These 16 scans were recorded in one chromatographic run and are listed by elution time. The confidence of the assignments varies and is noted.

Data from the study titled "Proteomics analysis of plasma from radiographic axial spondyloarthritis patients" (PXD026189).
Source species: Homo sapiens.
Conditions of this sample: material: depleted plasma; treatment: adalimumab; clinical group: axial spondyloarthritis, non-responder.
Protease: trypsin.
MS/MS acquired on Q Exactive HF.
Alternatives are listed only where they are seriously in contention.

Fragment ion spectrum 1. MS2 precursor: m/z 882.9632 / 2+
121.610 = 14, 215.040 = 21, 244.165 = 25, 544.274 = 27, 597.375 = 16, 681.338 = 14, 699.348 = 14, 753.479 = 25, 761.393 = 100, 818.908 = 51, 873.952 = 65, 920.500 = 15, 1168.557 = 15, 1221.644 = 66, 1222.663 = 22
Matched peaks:
* 244.165 = y2
* 597.375 = y5
* 753.479 = y6
* 1221.644 = y9
* 818.908 = y13++
* 544.274 = b5
* 681.338 = b6
* 1168.557 = b9
* 761.393 = b12++
* 873.952 = precursor-H2O++
Match: KDNSVHW[+15.9949]ERPQKPK - 40%; alternatively another sequence or form - 60%
Neutral mass: 1763.912 Da

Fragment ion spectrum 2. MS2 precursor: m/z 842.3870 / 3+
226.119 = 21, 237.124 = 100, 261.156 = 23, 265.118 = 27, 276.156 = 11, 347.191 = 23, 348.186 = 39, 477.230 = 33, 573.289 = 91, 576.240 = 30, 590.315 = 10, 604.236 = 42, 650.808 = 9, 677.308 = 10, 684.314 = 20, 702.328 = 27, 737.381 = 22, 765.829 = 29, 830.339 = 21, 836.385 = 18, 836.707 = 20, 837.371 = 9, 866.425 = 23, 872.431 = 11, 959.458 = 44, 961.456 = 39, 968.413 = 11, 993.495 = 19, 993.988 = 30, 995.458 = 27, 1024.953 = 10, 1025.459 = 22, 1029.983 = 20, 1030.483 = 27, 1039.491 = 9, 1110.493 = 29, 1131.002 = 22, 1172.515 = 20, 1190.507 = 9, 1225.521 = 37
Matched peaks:
* 261.156 = y2
* 348.186 = y3
* 477.230 = y4
* 590.315 = y5
* 737.381 = y6
* 866.425 = y7
* 995.458 = y8
* 1110.493 = y9
* 1225.521 = y10
* 677.308 = y11++
* 961.456 = y16++
* 1029.983 = y17++
* 1131.002 = y19++
* 265.118 = b2
* 604.236 = b5
* 830.339 = b7
* 1172.515 = b10
* 650.808 = b11++
* 765.829 = b13++
* 968.413 = b16++
* 1024.953 = b17++
* 573.289 = y5-NH3
* 1039.491 = b9-H2O
* 237.124 = a2
* 576.240 = a5
* 836.385 = precursor-H2O+++
* 836.707 = precursor-NH3+++
* 1025.459 = b17++ isotope
* 1030.483 = y17++ isotope
Match: TYSDHPEKVN[+0.9840]KDDEEFIESNK - 98%
Bond coverage: 14 of 20
Source protein: Ceruloplasmin (CP, P00450)
Neutral mass: 2524.139 Da

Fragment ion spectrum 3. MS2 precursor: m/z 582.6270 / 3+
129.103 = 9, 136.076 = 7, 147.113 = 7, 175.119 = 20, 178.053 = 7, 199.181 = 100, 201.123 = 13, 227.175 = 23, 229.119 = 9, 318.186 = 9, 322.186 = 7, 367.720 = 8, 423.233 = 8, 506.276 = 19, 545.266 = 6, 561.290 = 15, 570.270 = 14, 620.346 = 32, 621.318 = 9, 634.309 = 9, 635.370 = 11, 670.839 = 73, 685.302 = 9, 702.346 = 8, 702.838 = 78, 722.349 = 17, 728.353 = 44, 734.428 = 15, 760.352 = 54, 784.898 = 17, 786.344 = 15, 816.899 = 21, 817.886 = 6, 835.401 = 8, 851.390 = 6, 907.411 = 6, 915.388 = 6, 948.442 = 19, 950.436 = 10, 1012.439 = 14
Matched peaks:
* 175.119 = y1
* 322.186 = y2
* 423.233 = y3
* 570.270 = y4
* 685.302 = y5
* 786.344 = y6
* 915.388 = y7
* 1012.439 = y8
* 634.309 = y10++
* 702.838 = y11++
* 760.352 = y12++
* 816.899 = y13++
* 227.175 = b2
* 635.370 = b5
* 318.186 = b5++
* 734.428 = b6
* 367.720 = b6++
* 722.349 = y6-CH4SO
* 851.390 = y7-CH4SO
* 948.442 = y8-CH4SO
* 670.839 = y11-CH4SO++
* 728.353 = y12-CH4SO++
* 784.898 = y13-CH4SO++
* 199.181 = a2
* 561.290 = precursor-CH4SO+++
* 201.123 = int LD-CO
* 229.119 = int LD
Match: LLDHRVPQ[+0.9840]TDM[+15.9949]TFR - 99%
Bond coverage: 13 of 13
Source protein: Apolipoprotein B-100 (APOB, P04114)
Neutral mass: 1744.859 Da

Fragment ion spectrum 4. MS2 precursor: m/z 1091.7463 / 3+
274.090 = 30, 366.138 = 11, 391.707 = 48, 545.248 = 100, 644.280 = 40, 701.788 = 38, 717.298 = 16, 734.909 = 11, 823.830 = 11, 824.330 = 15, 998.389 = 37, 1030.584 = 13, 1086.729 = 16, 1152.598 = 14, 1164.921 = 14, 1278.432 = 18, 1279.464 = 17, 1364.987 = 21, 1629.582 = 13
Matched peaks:
* 391.707 = y6++
* 644.280 = y10++
* 701.788 = y11++
* 823.830 = y13++
* 998.389 = y16++
* 1364.987 = y23++
* 545.248 = b4
* 717.298 = b6
* 1278.432 = b11
* 824.330 = y13++ isotope
Match: LRC[+57.0215]N[+0.9840]GDNDC[+57.0215]GDFSDEDDC[+57.0215]ESEPRPPC[+57.0215]R - 85%; alternatively another sequence or form - 15%
Bond coverage: 7 of 26
Source protein: Complement component C9 (C9, P02748)
Neutral mass: 3272.217 Da

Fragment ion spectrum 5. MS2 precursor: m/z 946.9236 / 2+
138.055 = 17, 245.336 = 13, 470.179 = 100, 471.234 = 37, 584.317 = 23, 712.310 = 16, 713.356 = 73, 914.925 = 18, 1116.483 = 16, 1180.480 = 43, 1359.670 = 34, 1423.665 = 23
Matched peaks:
* 470.179 = y4
* 712.310 = y6
* 1180.480 = y10
* 471.234 = b4
* 584.317 = b5
* 713.356 = b6
* 1423.665 = b12
* 1116.483 = y10-CH4SO
* 1359.670 = b12-CH4SO
* 914.925 = precursor-CH4SO++
Match: SFVHLEPM[+15.9949]SHELPC[+57.0215]GH - 85%; alternatively another sequence or form - 15%
Bond coverage: 5 of 15
Source protein: Alpha-2-macroglobulin (A2M, P01023)
Neutral mass: 1891.833 Da

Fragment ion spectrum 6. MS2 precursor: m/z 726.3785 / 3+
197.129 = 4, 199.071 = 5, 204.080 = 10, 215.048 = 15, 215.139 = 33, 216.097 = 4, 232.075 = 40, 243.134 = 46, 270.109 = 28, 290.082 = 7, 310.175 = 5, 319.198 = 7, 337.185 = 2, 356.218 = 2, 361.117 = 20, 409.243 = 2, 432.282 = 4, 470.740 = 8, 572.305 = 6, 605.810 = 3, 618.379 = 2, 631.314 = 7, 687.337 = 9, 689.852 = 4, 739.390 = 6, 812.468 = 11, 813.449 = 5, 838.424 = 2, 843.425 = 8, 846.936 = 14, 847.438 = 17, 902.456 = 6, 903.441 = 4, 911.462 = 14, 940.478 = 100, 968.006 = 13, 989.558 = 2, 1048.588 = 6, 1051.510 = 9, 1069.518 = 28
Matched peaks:
* 319.198 = y3
* 432.282 = y4
* 618.379 = y6
* 812.468 = y8
* 1048.588 = y10
* 689.852 = y13++
* 739.390 = y14++
* 846.936 = y16++
* 911.462 = y17++
* 968.006 = y18++
* 243.134 = b2
* 356.218 = b3
* 838.424 = y16-NH3++
* 902.456 = y17-H2O++
* 215.139 = a2
* 847.438 = y16++ isotope
Match: LEIQ[+0.9840]SQVDSQHVGHSVLTAK - 75%; alternatively LEIQSQ[+0.9840]VDSQHVGHSVLTAK - 20%
The peaks do not settle the modification site.
Source protein: Apolipoprotein B-100 (APOB, P04114)
Neutral mass: 2176.114 Da

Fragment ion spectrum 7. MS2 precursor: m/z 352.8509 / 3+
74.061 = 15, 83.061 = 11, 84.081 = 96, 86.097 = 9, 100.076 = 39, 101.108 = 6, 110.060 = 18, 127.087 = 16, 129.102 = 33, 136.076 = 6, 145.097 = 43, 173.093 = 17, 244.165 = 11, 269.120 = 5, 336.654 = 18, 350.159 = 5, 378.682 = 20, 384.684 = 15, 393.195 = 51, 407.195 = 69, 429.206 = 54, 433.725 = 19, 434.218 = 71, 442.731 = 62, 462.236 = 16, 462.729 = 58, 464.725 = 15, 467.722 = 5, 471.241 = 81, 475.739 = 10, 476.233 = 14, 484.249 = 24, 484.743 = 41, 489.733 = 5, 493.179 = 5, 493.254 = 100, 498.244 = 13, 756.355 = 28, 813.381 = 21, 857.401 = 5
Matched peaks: none made
Match: no confident match
Neutral mass: 1055.531 Da

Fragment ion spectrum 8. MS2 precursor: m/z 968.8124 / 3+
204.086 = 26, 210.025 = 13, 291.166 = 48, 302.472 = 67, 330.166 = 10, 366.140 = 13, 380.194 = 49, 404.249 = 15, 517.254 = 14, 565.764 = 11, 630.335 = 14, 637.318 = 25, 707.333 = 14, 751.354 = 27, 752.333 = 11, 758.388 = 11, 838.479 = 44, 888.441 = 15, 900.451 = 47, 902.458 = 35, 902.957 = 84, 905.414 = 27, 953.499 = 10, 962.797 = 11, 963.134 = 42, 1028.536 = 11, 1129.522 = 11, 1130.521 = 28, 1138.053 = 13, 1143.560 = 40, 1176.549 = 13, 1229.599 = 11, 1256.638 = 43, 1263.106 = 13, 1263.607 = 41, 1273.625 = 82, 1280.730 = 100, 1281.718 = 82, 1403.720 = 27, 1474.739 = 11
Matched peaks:
* 291.166 = y3
* 404.249 = y4
* 900.451 = y8
* 1028.536 = y9
* 1143.560 = y10
* 1256.638 = y11
* 1403.720 = y12
* 1474.739 = y13
* 1138.053 = y20++
* 1263.106 = y22++
* 380.194 = b3
* 517.254 = b4
* 630.335 = b5
* 758.388 = b6
* 1130.521 = b9
* 565.764 = b9++
* 1229.599 = b10
* 751.354 = b13++
* 1129.522 = y20-NH3++
* 707.333 = b12-NH3++
* 962.797 = precursor-H2O+++
* 963.134 = precursor-NH3+++
Match: ELHHLQEQN[+0.9840]VSNAFLDKGEFYIGSK - 60%; alternatively ELHHLQEQ[+0.9840]NVSNAFLDKGEFYIGSK - 25%; alternatively ELHHLQ[+0.9840]EQNVSNAFLDKGEFYIGSK - 10%
The peaks do not settle the modification site.
Source protein: Ceruloplasmin (CP, P00450)
Neutral mass: 2903.415 Da

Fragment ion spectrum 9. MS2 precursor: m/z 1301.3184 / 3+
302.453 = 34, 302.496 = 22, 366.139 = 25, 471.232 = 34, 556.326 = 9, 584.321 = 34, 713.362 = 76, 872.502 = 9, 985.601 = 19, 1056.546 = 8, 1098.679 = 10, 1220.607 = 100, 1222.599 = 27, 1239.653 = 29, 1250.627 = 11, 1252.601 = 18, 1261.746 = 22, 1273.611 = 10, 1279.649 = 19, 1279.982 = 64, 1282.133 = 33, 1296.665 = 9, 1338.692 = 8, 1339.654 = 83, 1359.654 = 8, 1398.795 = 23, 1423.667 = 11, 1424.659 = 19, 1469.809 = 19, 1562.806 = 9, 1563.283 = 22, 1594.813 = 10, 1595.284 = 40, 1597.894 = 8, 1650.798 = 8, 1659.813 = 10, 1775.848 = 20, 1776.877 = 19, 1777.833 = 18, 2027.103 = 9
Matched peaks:
* 985.601 = y10
* 1098.679 = y11
* 1261.746 = y12
* 1398.795 = y13
* 1597.894 = y15
* 1296.665 = y24++
* 1595.284 = y29++
* 1659.813 = y30++
* 471.232 = b4
* 584.321 = b5
* 713.362 = b6
* 1423.667 = b12
* 1563.283 = y29-CH4SO++
* 1650.798 = y30-H2O++
* 1775.848 = y32-H2O++
* 1359.654 = b12-CH4SO
* 1279.982 = precursor-CH4SO+++
* 1424.659 = b12 isotope
Match: SFVHLEPM[+15.9949]SHELPC[+57.0215]GHTQ[+0.9840]TVQAHYILNGGTLLGLK - 25%; alternatively SFVHLEPM[+15.9949]SHELPC[+57.0215]GHTQTVQAHYILNGGTLLGLK via the M+1 peak - 10%; alternatively another sequence or form - 65%
Deamidation and a 13C precursor both add about 1 Da.
Neutral mass: 3900.933 Da

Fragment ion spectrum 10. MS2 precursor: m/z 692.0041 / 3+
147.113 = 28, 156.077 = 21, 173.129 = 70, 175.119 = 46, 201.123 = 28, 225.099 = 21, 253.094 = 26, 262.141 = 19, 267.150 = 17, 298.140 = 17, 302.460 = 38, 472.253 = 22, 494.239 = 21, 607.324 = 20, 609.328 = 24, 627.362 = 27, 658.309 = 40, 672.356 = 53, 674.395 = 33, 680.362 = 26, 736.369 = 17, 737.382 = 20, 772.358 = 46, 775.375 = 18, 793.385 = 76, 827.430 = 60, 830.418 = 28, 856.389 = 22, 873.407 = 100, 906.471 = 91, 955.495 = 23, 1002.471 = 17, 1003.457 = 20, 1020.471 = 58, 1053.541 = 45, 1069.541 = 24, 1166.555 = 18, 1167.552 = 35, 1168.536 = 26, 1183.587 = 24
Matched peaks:
* 147.113 = y1
* 472.253 = y4
* 658.309 = y6
* 772.358 = y7
* 873.407 = y8
* 1020.471 = y9
* 1167.552 = y10
* 253.094 = b2
* 494.239 = b4
* 607.324 = b5
* 736.369 = b6
* 793.385 = b7
* 906.471 = b8
* 1053.541 = b9
* 856.389 = y8-NH3
* 1002.471 = y9-H2O
* 1003.457 = y9-NH3
* 775.375 = b7-H2O
* 1183.587 = b10-NH3
* 225.099 = a2
Match: N[+0.9840]HLQLEGLFFTNGEHTSK via the M+1 peak - 90%
Bond coverage: 12 of 17
Source protein: Apolipoprotein B-100 (APOB, P04114)
Neutral mass: 2072.990 Da (M+1 peak)

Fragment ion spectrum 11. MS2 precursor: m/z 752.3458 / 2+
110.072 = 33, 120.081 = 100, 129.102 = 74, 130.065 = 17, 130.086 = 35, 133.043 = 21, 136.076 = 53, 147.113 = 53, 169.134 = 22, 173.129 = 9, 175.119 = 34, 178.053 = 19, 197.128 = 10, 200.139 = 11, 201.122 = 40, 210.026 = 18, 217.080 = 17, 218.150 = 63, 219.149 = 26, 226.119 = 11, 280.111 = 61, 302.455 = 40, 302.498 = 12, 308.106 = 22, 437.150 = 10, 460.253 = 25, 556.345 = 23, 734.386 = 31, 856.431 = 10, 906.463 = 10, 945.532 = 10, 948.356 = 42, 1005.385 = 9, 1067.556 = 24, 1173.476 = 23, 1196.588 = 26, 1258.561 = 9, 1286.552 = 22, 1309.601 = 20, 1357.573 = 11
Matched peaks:
* 147.113 = y1
* 218.150 = y2
* 556.345 = y6
* 1067.556 = y11
* 1196.588 = y12
* 308.106 = b2
* 437.150 = b3
* 948.356 = b8
* 1005.385 = b9
* 1173.476 = b11
* 1286.552 = b12
* 1357.573 = b13
* 129.102 = y1-H2O
* 130.086 = y1-NH3
* 200.139 = y2-H2O
* 201.122 = y2-NH3
* 133.043 = a1
* 280.111 = a2
* 1258.561 = a12
* 226.119 = int GPA
* 120.081 = Imm-F
Match: C[+57.0215]FEGFGIDGPAIAK + a sodium ion in place of a proton (+21.982 Da) (site open) - 90%
Source protein: Complement factor H (CFH, P08603)
Neutral mass: 1502.677 Da

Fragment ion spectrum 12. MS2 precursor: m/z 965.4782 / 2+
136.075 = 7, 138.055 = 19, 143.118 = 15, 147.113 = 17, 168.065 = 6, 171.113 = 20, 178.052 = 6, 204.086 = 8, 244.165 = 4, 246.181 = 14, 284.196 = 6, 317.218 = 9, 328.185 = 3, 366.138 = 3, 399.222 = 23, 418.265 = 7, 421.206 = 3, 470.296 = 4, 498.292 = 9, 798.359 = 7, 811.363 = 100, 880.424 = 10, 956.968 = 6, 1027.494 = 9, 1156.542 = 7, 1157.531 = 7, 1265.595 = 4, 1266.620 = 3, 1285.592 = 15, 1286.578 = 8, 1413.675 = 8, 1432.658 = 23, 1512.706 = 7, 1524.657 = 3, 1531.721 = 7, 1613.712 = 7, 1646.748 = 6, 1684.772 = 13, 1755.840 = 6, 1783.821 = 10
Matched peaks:
* 147.113 = y1
* 246.181 = y2
* 317.218 = y3
* 418.265 = y4
* 1027.494 = y11
* 1156.542 = y12
* 1285.592 = y13
* 1432.658 = y14
* 1531.721 = y15
* 1646.748 = y16
* 880.424 = y17++
* 171.113 = b2
* 284.196 = b3
* 399.222 = b4
* 498.292 = b5
* 1613.712 = b16
* 1684.772 = b17
* 1783.821 = b18
* 143.118 = a2
* 470.296 = a5
* 1755.840 = a18
* 956.968 = precursor-NH3++
* 328.185 = int VLD
Match: AVLDVFEEGTEASAATAVK + a sodium ion in place of a proton (+21.982 Da) (site open) - 90%
Source protein: Alpha-1-antichymotrypsin (SERPINA3, P01011)
Neutral mass: 1928.942 Da

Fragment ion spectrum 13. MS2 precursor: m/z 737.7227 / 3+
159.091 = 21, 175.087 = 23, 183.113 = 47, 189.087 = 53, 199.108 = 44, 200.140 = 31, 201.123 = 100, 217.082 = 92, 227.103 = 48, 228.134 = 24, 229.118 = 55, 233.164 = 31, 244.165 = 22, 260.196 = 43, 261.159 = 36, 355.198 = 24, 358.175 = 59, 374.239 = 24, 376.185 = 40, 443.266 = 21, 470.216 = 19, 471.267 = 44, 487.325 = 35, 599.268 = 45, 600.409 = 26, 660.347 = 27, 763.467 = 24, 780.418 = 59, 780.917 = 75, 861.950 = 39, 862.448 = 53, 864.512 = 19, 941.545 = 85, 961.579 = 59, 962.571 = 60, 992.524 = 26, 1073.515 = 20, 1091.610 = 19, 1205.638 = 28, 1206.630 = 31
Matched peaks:
* 260.196 = y2
* 374.239 = y3
* 487.325 = y4
* 244.165 = y4++
* 600.409 = y5
* 763.467 = y6
* 864.512 = y7
* 1205.638 = y10
* 780.418 = y13++
* 861.950 = y14++
* 229.118 = b2
* 376.185 = b3
* 358.175 = b3-H2O
* 201.123 = a2
* 199.108 = int PT
* 200.140 = int LN-CO
* 227.103 = int PE
* 228.134 = int LN
* 233.164 = int FL-CO
* 261.159 = int FL
* 355.198 = int PEK
* 599.268 = int PEKDE
* 780.917 = y13++ isotope
* 862.448 = y14++ isotope
Match: Q[+0.9840]VFLYPEKDEPTYILNIK - 98%
Bond coverage: 11 of 17
Source protein: Apolipoprotein B-100 (APOB, P04114)
Neutral mass: 2210.146 Da

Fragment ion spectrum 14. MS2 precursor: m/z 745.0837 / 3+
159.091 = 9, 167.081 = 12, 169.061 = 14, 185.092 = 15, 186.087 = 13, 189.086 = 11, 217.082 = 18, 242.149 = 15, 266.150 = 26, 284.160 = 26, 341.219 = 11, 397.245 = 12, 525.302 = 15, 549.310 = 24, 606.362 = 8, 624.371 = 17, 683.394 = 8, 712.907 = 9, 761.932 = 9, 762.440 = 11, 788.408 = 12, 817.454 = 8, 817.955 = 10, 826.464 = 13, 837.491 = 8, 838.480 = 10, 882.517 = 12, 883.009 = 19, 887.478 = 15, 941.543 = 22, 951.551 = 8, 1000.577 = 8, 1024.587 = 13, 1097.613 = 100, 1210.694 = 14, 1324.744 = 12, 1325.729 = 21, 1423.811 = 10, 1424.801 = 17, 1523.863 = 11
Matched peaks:
* 788.408 = y6
* 887.478 = y7
* 1000.577 = y8
* 1097.613 = y9
* 549.310 = y9++
* 1210.694 = y10
* 1325.729 = y11
* 1424.801 = y12
* 712.907 = y12++
* 1523.863 = y13
* 762.440 = y13++
* 826.464 = y14++
* 883.009 = y15++
* 1024.587 = y18++
* 683.394 = y18+++
* 186.087 = b2
* 817.454 = y14-H2O++
* 817.955 = y14-NH3++
* 169.061 = b2-NH3
* 167.081 = int PS-H2O
* 185.092 = int PS
* 242.149 = int LQ
* 266.150 = int PSV-H2O
* 284.160 = int PSV
* 341.219 = int VLQ
* 397.245 = int PSVL
* 525.302 = int PSVLQ
* 624.371 = int PSVLQV
Match: GQPSVLQVVN[+0.9840]LPIVERPVC[+57.0215]K - 95%
Bond coverage: 11 of 19
Source protein: Prothrombin (F2, P00734)
Neutral mass: 2232.229 Da

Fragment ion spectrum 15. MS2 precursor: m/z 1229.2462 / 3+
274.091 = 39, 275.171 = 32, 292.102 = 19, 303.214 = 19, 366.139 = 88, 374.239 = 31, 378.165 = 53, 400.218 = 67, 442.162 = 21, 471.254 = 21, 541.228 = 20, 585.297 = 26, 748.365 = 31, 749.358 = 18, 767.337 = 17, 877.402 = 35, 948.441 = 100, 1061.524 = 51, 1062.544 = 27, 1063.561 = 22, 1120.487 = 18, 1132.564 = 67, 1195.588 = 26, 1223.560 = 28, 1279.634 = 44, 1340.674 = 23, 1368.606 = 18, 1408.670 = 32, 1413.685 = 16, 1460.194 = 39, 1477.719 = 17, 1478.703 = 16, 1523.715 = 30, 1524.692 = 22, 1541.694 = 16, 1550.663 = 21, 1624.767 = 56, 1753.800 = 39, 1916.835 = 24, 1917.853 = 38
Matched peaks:
* 275.171 = y3
* 374.239 = y4
* 1063.561 = y11
* 1340.674 = y13
* 1477.719 = y14
* 1460.194 = y27++
* 767.337 = b6
* 1550.663 = b27++
* 1223.560 = precursor-NH3+++
Match: NVQ[+0.9840]FNYPHTSVTDVTQ[+0.9840]NNFHNYFGGSEIVVAGK - 10%; alternatively NVQ[+0.9840]FNYPHTSVTDVTQN[+0.9840]NFHNYFGGSEIVVAGK - 10%; alternatively NVQ[+0.9840]FNYPHTSVTDVTQNN[+0.9840]FHNYFGGSEIVVAGK - 5%; alternatively NVQFN[+0.9840]YPHTSVTDVTQ[+0.9840]NNFHNYFGGSEIVVAGK - 5%; alternatively another sequence or form - 70%
The peaks do not settle the modification site.
Neutral mass: 3684.717 Da

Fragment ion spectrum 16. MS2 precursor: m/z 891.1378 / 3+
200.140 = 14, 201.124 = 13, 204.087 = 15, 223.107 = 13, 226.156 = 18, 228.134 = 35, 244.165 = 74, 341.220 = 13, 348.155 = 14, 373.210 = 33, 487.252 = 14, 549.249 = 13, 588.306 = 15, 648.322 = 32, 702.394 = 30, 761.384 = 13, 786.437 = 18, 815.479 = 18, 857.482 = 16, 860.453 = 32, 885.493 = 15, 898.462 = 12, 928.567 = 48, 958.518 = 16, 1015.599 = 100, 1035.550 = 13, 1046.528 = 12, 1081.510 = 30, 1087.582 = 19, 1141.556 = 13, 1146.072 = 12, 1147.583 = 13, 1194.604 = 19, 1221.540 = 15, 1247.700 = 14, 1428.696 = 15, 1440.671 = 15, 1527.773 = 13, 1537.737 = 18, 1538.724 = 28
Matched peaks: none made
Match: not identified
Neutral mass: 2670.392 Da